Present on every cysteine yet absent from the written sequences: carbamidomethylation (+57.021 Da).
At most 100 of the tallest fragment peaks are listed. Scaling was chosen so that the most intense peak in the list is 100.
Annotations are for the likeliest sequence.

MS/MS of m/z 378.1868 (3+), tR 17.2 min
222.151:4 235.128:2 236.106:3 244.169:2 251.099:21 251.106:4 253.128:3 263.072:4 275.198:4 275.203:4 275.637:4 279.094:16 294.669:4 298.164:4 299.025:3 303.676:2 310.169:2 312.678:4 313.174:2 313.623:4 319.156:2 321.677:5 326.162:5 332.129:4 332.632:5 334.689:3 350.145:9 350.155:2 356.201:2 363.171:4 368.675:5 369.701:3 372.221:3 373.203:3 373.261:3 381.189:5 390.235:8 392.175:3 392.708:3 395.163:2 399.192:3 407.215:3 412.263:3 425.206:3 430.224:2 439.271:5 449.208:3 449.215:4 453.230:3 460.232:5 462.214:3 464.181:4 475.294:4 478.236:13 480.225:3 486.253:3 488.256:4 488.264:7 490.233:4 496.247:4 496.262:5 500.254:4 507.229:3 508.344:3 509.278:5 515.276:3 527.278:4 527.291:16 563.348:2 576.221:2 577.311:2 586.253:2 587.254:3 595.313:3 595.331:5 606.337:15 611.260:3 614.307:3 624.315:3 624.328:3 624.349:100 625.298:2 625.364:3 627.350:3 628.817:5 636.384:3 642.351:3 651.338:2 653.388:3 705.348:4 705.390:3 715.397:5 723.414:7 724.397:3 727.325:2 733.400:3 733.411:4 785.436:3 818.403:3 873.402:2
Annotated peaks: 275.203 is y2 | 303.676 is y5-18(2+) | 312.678 is y5(2+) | 350.145 is int PHD | 372.221 is y3-18 | 373.203 is y3-17 | 381.189 is int HDK | 390.235 is y3 | 449.215 is int VPHD | 509.278 is y4-18 | 527.291 is y4 | 606.337 is y5-18 | 624.349 is y5 | 723.414 is y6
Rank 1: MDYVPHDKK 0.98
Mods: none
Molecular formula: C50H77N13O15S
Explained intensity: 36%
Cleavages seen: 5 of 8
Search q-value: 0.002
From protein: Glycine dehydrogenase (Decarboxylating) subunit 1 (NEF87_002432, A0ABY6HUW3)
Location: 1-9
Protein's organism: Candidatus Lokiarchaeum
Neutral mass: 1131.539 Da

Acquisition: The sample was obtained from Candidatus Lokiarchaeum ossiferum. Enzymatic digestion was performed using trypsin. The instrument used was timsTOF HT.